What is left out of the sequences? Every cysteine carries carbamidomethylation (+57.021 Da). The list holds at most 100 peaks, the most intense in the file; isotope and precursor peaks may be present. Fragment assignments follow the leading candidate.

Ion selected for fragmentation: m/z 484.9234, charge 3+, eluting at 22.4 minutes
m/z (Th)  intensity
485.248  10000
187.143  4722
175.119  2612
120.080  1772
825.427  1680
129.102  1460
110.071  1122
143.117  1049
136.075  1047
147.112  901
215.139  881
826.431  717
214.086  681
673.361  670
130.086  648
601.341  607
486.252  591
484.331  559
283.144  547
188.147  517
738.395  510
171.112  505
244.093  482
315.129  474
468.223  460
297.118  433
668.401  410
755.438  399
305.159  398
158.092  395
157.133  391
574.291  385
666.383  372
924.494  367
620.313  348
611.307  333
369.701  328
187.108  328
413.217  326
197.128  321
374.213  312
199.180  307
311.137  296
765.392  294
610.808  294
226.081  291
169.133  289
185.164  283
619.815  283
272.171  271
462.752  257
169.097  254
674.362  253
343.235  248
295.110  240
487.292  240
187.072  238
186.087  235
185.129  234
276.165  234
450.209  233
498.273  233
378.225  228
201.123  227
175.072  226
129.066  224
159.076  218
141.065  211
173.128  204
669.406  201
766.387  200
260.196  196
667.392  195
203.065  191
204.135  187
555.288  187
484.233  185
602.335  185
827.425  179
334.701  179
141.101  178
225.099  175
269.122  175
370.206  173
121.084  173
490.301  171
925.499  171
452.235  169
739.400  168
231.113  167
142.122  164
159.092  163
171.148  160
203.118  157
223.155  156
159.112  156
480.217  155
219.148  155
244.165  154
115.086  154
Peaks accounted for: 175.119: y1 | 374.213: y3 | 487.292: y4 | 601.341: y5 | 738.395: y6 | 369.701: y6^2+ | 825.427: y7 | 413.217: y7^2+ | 924.494: y8 | 462.752: y8^2+ | 498.273: y9^2+ | 555.288: y10^2+ | 619.815: y11^2+ | 215.139: b2 | 158.092: y1-17 | 610.808: y11-18^2+ | 197.128: b2-18 | 611.307: b6-17 | 187.143: a2 | 297.118: int(ENA-18) | 315.129: int(ENA) | 110.071: imm H | 188.147: a2 13C | 370.206: y6^2+ 13C | 620.313: y11^2+ 13C | 739.400: y6 13C | 826.431: y7 13C | 925.499: y8 13C
Best candidate: TIENAVSHNLAQR
Match confidence: 0.99
PTMs: none; Formula: C60H101N21O21; Monoisotopic mass: 1451.7481 Da; Explained intensity: 36%; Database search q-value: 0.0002; Measured neutral mass: 1451.748 Da

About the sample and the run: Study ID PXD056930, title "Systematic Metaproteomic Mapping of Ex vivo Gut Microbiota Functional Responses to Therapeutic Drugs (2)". Sample details: organism: human gut metagenome; material: feces (ex vivo cultured gut microbiota). Proteins were digested with trypsin. Spectra were recorded on Orbitrap Exploris 480 using HCD fragmentation.